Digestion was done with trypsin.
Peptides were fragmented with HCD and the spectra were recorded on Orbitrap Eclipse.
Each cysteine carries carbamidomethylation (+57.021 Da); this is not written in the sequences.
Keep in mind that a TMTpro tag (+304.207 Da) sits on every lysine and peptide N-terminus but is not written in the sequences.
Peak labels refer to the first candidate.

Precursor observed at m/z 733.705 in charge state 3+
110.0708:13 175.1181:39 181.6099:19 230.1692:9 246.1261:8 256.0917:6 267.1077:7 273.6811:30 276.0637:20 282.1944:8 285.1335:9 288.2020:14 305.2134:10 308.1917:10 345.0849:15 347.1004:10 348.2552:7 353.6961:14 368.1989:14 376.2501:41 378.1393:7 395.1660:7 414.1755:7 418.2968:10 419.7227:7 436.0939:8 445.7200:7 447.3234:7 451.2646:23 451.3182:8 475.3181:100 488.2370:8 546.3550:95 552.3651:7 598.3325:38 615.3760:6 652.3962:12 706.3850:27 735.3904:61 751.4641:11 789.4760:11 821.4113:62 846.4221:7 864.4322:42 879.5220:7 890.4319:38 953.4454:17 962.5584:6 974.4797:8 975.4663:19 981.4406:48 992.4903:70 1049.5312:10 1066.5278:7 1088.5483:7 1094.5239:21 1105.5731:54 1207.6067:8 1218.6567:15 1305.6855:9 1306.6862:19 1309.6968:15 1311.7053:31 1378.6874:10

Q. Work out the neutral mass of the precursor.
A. The calculation (m/z − 1.00728) × 3 returns 2198.093 Da.

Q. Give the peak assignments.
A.
- 175.1181: y_1
- 288.2020: y_2
- 451.2646: y_3
- 598.3325: y_4
- 735.3904: y_5
- 368.1989: y_5^2
- 864.4322: y_6
- 992.4903: y_7
- 1105.5731: y_8
- 1218.6567: y_9
- 1378.6874: y_10
- 376.2501: b_1
- 475.3181: b_2
- 546.3550: b_3
- 706.3850: b_4
- 821.4113: b_5
- 981.4406: b_6
- 1094.5239: b_7
- 1207.6067: b_8
- 846.4221: y_6-18
- 974.4797: y_7-18
- 975.4663: y_7-17
- 488.2370: y_7-17^2
- 1088.5483: y_8-17
- 348.2552: a_1
- 447.3234: a_2
- 953.4454: a_6
- 1066.5278: a_7
- 267.1077: internal-EH
- 276.0637: internal-CD
- 285.1335: internal-HF
- 347.1004: internal-ACD
- 395.1660: internal-QEH
- 414.1755: internal-EHF
- 436.0939: internal-CDC
- 110.0708: imm H
- 305.2134: intact tag

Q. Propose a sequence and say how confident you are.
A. AVACDCLLQEHFYLR, 0.99